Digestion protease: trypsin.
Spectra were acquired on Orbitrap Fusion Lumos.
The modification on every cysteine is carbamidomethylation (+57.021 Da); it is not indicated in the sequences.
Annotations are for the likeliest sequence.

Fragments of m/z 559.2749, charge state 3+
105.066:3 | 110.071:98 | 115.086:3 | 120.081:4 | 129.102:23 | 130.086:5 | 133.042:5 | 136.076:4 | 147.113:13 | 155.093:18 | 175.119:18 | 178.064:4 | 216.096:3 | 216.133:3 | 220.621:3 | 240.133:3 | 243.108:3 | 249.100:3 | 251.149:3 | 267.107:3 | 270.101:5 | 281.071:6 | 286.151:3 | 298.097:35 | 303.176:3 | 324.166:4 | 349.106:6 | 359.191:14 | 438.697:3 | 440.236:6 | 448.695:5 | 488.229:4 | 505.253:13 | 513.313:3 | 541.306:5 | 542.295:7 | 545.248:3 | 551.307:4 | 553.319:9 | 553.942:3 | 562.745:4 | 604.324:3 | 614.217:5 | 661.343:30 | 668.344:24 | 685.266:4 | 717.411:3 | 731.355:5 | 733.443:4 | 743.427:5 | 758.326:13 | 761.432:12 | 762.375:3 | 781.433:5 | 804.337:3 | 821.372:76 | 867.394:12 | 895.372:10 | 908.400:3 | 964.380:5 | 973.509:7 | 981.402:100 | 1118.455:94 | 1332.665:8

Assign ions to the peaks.
175.119 is y1, 303.176 is y2, 440.236 is y3, 220.621 is y3^2, 553.319 is y4, 668.344 is y5, 781.433 is y6, 216.096 is b2, 758.326 is b6, 895.372 is b7, 286.151 is y2-17, 110.071 is imm(H), 133.042 is imm(C(cam))

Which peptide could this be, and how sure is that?
SQERPCHLDLHQR - 99%